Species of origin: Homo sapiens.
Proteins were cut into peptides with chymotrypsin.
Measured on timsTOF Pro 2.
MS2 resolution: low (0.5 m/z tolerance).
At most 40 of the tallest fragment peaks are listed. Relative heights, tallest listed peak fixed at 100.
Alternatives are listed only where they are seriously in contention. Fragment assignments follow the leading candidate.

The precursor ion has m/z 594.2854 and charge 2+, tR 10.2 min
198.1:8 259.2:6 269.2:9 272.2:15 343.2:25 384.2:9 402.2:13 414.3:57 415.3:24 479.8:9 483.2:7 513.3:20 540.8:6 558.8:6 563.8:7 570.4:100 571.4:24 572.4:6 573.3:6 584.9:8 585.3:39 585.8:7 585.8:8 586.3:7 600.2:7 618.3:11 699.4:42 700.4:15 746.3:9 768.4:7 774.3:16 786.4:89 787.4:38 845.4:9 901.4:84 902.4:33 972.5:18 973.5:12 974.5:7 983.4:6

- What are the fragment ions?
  {"y2 +PR": 272.2, "y3 +A": 343.2, "y4 +A": 414.3, "y5 +V": 513.3, "y6 +G": 570.4, "y7 +E": 699.4, "y8 +S": 786.4, "y9 +D": 901.4, "y10 +A": 972.5, "y12^2 +GS": 558.8, "b5": 402.2, "b7 +SE": 618.3, "b9 +GV": 774.3, "b10 +A": 845.4, "y8-H2O": 768.4, "b3-H2O": 198.1, "b4-H2O": 269.2, "b5-H2O": 384.2, "b7-H2O": 600.2, "a4": 259.2, "a9": 746.3, "parent-H2O^2": 585.3, "y6 M+1": 571.4, "y7 M+1": 700.4, "y8 M+1": 787.4, "y9 M+1": 902.4, "y10 M+1": 973.5}

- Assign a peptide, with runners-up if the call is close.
  AGSADSEGVAAPR (99%)

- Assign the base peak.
  At m/z 570.4: y6, corresponding to the last 6 residues (GVAAPR), charge 1+.